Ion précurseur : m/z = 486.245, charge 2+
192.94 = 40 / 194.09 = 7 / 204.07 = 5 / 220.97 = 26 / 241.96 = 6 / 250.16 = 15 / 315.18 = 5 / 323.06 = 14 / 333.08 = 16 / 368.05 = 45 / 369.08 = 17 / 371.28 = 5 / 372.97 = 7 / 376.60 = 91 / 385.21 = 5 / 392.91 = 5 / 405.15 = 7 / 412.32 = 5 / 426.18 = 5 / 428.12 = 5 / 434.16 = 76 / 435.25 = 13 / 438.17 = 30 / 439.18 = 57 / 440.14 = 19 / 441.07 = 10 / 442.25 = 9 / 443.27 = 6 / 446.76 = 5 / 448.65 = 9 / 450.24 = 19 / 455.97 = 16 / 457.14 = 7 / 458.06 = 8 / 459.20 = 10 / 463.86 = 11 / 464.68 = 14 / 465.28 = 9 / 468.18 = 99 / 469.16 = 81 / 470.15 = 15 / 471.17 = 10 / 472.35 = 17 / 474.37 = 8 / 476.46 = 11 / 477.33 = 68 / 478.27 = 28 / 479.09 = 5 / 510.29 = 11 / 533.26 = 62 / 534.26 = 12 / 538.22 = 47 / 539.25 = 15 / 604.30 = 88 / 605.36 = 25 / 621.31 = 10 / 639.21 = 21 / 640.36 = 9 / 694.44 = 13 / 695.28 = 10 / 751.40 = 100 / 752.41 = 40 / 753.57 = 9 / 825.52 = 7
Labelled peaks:
333.08 → y2
434.16 → y3
533.26 → y4
604.30 → y5
751.40 → y6
220.97 → b2
368.05 → b3
439.18 → b4
538.22 → b5
639.21 → b6
315.18 → y2-H2O
621.31 → b6-H2O
192.94 → a2
477.33 → precursor-H2O++
435.25 → y3 isotope
440.14 → b4 isotope
534.26 → y4 isotope
539.25 → b5 isotope
605.36 → y5 isotope
640.36 → b6 isotope
752.41 → y6 isotope
Top hit: GYFAVTE[Carbamidomethyl]K
Confidence: moderate, 70%
Observed mass: 970.475 Da

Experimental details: The sample is from Mus musculus. Recorded for this sample: strain: Neuro2A; material: cells; extract: anti-FLAG immunoprecipitate. The digesting enzyme was trypsin. Which instrument? LTQ Orbitrap. Fragments were measured at unit resolution, so match them within 0.5 m/z.